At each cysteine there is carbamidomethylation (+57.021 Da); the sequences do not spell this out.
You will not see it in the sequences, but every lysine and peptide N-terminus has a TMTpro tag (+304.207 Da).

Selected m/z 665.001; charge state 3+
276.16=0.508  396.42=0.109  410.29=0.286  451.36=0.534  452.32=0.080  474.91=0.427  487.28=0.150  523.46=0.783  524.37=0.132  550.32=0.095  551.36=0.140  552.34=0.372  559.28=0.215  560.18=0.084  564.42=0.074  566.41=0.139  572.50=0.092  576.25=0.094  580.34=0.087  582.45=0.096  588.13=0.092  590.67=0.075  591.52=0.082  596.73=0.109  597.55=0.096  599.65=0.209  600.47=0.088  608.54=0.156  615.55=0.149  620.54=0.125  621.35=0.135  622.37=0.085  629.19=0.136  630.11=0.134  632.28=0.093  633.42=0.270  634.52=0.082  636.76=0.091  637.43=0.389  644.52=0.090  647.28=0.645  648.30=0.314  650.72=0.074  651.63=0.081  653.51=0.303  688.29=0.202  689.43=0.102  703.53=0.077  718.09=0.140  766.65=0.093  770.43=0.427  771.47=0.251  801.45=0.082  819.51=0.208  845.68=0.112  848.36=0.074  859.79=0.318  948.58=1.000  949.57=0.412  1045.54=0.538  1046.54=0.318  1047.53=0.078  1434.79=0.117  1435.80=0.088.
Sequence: ALSGWEPFIEPWPC, probability 99%
Mods: only the fixed ones | Molecular formula: C89[13C]7H134N18[15N]2O24S | Share of listed intensity explained: 51% | Bond coverage: 9 of 13 | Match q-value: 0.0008 | Protein's organism: Homo sapiens | Precursor neutral mass: 1991.981 Da
Assigned peaks: 276.16 y2, 410.29 b5++, 474.91 b6++ or y7++, 523.46 b7++, 559.28 y4, 560.18 y4 M+1, 596.73 b8++, 633.42 b4, 634.52 b4 M+1, 644.52 b9-H2O++, 653.51 b9++, 688.29 y5, 689.43 y5 M+1, 718.09 b10++, 766.65 b11++, 801.45 y6, 819.51 b5, 859.79 b12++, 948.58 b6, 949.57 b6 M+1, 1045.54 y8, 1046.54 y8 M+1, 1434.79 b10, 1435.80 b10 M+1

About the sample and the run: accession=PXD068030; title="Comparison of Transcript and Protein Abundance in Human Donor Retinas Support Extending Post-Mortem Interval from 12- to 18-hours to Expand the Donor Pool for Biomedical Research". Source organism: Homo sapiens. Sample details: material: retina (macular punch inferior to fovea); mixed in multiplex: post-mortem interval 12 h and 18 h, 7 donors; fraction: high pH fraction 29% acetonitrile. enzyme=trypsin. Spectra were recorded on Orbitrap Eclipse using CID fragmentation. MS2 resolution: low (0.5 m/z tolerance).